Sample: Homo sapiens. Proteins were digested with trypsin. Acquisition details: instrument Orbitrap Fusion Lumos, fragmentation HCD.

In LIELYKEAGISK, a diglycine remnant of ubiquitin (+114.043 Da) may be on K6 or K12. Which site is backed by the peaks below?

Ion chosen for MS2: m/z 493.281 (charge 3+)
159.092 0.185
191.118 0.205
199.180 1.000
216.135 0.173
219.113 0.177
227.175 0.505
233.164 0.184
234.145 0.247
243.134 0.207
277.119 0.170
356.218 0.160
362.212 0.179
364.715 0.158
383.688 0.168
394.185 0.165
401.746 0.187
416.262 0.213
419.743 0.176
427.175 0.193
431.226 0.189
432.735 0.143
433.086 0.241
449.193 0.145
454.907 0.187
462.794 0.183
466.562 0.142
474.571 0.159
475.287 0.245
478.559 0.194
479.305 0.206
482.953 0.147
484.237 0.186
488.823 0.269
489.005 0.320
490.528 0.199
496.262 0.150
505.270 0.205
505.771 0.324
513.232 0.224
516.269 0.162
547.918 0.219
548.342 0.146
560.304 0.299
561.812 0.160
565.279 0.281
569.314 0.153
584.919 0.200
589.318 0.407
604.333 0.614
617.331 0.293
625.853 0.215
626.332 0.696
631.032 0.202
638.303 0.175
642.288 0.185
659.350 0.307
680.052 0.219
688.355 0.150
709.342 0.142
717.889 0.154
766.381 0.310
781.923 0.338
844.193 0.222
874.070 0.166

The site is K6, and the peptide is written LIELYK[GG]EAGISK. On the basis of y2 at 234.145, y5 at 475.287 and y6 at 604.333, the site that fits is K6, not K12.

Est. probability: 0.99
Matched peaks: 199.18 = a2, 216.14 = y2-H2O, 227.18 = b2, 234.15 = y2, 356.22 = b3, 475.29 = y5, 496.26 = y8-H2O^2+, 505.27 = y8^2+, 561.81 = y9^2+, 604.33 = y6, 617.33 = y10-H2O^2+, 626.33 = y10^2+